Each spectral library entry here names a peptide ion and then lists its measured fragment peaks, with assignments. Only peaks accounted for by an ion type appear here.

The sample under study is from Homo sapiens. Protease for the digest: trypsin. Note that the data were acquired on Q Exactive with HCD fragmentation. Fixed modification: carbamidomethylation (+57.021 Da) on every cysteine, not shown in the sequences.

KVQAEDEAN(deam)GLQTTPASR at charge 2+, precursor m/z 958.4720
mass = 175.119; rel_int = 19; annotation = y1
mass = 200.103; rel_int = 12; annotation = int(QA)
mass = 210.159; rel_int = 5; annotation = b2-H2O
mass = 228.134; rel_int = 6; annotation = int(VQ)
mass = 262.151; rel_int = 6; annotation = y2
mass = 329.146; rel_int = 4; annotation = int(QAE)
mass = 338.217; rel_int = 17; annotation = b3-H2O
mass = 356.230; rel_int = 25; annotation = b3
mass = 413.212; rel_int = 6; annotation = y4-NH3
mass = 427.266; rel_int = 14; annotation = b4
mass = 430.240; rel_int = 95; annotation = y4
mass = 531.288; rel_int = 23; annotation = y5
mass = 556.309; rel_int = 18; annotation = b5
mass = 632.337; rel_int = 35; annotation = y6
mass = 671.335; rel_int = 27; annotation = b6
mass = 760.391; rel_int = 44; annotation = y7
mass = 800.378; rel_int = 17; annotation = b7
mass = 835.881; rel_int = 18; annotation = y16-H2O 2+
mass = 844.887; rel_int = 11; annotation = y16 2+
mass = 871.413; rel_int = 12; annotation = b8
mass = 873.472; rel_int = 6; annotation = y8
mass = 930.499; rel_int = 100; annotation = y9
mass = 949.462; rel_int = 44; annotation = p-H2O 2+
mass = 949.963; rel_int = 58; annotation = p-NH3 2+
mass = 986.440; rel_int = 47; annotation = b9
mass = 1045.525; rel_int = 56; annotation = y10
mass = 1116.562; rel_int = 47; annotation = y11
mass = 1156.550; rel_int = 22; annotation = b11
mass = 1245.605; rel_int = 52; annotation = y12
mass = 1284.607; rel_int = 12; annotation = b12
mass = 1360.633; rel_int = 59; annotation = y13
mass = 1385.655; rel_int = 6; annotation = b13
mass = 1468.687; rel_int = 6; annotation = b14-H2O
mass = 1486.698; rel_int = 18; annotation = b14
mass = 1489.669; rel_int = 51; annotation = y14
mass = 1560.709; rel_int = 75; annotation = y15
mass = 1671.739; rel_int = 18; annotation = y16-NH3
mass = 1688.770; rel_int = 26; annotation = y16
mass = 1787.843; rel_int = 14; annotation = y17
Match confidence: very strong, 99%